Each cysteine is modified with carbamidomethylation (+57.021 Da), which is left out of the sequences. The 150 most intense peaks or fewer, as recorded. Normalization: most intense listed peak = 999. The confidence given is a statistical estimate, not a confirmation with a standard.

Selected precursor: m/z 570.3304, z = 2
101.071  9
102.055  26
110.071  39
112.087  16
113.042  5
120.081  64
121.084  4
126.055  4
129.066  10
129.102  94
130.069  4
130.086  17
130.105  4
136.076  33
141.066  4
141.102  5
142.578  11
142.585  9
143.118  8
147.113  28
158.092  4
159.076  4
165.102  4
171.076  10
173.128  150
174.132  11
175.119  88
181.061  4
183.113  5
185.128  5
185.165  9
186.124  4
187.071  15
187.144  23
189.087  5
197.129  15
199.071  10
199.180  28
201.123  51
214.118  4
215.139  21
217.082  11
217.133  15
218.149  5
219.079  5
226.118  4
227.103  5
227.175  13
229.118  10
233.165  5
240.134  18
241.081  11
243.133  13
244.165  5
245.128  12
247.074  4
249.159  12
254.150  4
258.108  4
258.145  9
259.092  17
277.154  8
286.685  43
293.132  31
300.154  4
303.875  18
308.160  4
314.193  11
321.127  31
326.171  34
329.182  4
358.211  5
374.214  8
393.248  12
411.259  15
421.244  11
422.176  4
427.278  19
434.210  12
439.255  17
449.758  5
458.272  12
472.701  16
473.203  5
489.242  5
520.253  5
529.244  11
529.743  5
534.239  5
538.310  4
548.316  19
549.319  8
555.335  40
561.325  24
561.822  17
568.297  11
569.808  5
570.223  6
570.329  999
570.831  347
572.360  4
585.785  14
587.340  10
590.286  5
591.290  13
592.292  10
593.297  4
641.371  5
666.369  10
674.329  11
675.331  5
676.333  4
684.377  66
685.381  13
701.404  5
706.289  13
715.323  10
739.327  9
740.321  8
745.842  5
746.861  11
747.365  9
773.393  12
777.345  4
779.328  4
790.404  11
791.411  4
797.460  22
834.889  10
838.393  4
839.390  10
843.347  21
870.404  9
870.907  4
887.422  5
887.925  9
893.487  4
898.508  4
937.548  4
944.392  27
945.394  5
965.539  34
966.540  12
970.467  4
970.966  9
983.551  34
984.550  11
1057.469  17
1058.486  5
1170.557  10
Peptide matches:
- (pyro)-QLTLEQLRR: firm, 98%
PTMs: cyclisation to pyroglutamate on the N-terminus; Calculated mass: 1138.6459 Da; Bonds covered: 5 of 8; Protein match: Coiled-coil domain-containing protein 6 (CCDC6, Q16204); Residues: 189-197; Protein's organism: Homo sapiens; Neutral mass: 1138.646 Da; Residues whose order the peaks leave open: Q1-L2, Q6-R8
Interpreted peaks: 175.119 (y1); 572.360 (y4); 286.685 (y4^2); 701.404 (y5); 458.272 (y7^2); 326.171 (b3); 439.255 (b4); 568.297 (b5); 965.539 (b8); 158.092 (y1-NH3); 314.193 (y2-NH3); 427.278 (y3-NH3); 555.335 (y4-NH3); 684.377 (y5-NH3); 797.460 (y6-NH3); 898.508 (y7-NH3); 449.758 (y7-NH3^2); 308.160 (b3-H2O); 421.244 (b4-H2O); 197.129 (a2); 411.259 (a4); 937.548 (a8); 561.325 (precursor-H2O^2); 570.329 (precursor^2); 101.071 (imm(Q)); 102.055 (imm(E)); 112.087 (imm(R-NH3)); 561.822 (precursor-H2O^2 M+1); 570.831 (precursor^2 M+1); 685.381 (y5-NH3 M+1); 966.540 (b8 M+1)

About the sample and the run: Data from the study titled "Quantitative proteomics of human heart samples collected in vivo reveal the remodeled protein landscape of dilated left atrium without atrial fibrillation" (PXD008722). The sample derives from Homo sapiens. The sample: material: right atrium biopsy; clinical group: mitral valve regurgitation; fraction: 10. The peptides come from proteins digested with trypsin. MS2 spectra: HCD, acquired on Q Exactive.